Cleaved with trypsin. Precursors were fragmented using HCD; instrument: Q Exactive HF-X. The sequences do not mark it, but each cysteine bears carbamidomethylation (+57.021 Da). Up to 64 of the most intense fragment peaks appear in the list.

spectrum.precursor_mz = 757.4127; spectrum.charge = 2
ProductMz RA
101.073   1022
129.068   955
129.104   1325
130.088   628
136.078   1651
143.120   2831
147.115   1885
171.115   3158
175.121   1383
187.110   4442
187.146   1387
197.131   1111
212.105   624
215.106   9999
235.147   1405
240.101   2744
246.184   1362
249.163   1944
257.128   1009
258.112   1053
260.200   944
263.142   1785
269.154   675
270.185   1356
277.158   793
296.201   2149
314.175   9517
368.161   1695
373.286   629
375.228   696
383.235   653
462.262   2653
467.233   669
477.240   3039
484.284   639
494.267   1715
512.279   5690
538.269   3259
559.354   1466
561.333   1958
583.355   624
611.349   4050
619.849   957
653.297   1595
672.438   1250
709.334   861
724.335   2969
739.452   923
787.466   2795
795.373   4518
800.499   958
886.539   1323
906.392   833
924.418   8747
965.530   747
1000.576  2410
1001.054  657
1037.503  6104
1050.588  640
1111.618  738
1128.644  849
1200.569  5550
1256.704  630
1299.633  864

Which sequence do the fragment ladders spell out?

The neutral mass calculated from the precursor m/z 757.4127 and charge 2+ is 1512.811 Da.

y series, read from the C-terminus, beginning at water plus a proton (19.018):
y1 147.115: +128.097 = K
y2 260.200: +113.085 = L/I
y3 373.286: +113.086 = L/I
y? 559.354: +186.068 = tentatively W, or A + D, or E + G, order unknown
y? 672.438: +113.084 = L/I
y? 787.466: +115.028 = D
y? 886.539: +99.073 = V
y? 1000.576: +114.037 = N
y? 1128.644: +128.068 = Q
y? 1256.704: +128.060 = Q
Delta mass, final y ion to intact peptide (MH+): 257.11 = tentatively A + W, or E + Q, order unknown

Putting the steps together: [257.11]QQNVDL[186.068]LLK. This is not a full sequence. L is written for L/I.

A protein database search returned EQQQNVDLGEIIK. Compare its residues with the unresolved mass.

257.11 Da is EQ, whose residues add up to 257.101.
186.068 Da is GE, whose residues add up to 186.064.
The whole peptide comes to 1512.778 Da, against 1512.811 measured.

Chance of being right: 90%
Fragment annotation: 101.073 is immonium Q; 129.104 is y(1)-H2O; 130.088 is y(1)-NH3; 147.115 is y(1); 240.101 is b(2)-H2O; 258.112 is b(2); 260.200 is y(2); 368.161 is b(3)-H2O; 373.286 is y(3); 559.354 is y(5); 619.849 is y(11)-H2O 2+; 672.438 is y(6); 709.334 is b(6)-H2O; 787.466 is y(7); 886.539 is y(8); 1000.576 is y(9); 1111.618 is y(10)-NH3; 1128.644 is y(10); 1256.704 is y(11)
Probable second peptide in the scan: DVVYIEAADAYER (2+, m/z 757.38): 175.121 is y(1); 215.106 is b(2); 314.175 is b(3); 467.233 is y(3); 477.240 is b(4); 538.269 is y(4); 653.297 is y(5); 724.335 is y(6); 795.373 is y(7); 924.418 is y(8); 1037.503 is y(9); 1200.569 is y(10); 1299.633 is y(11)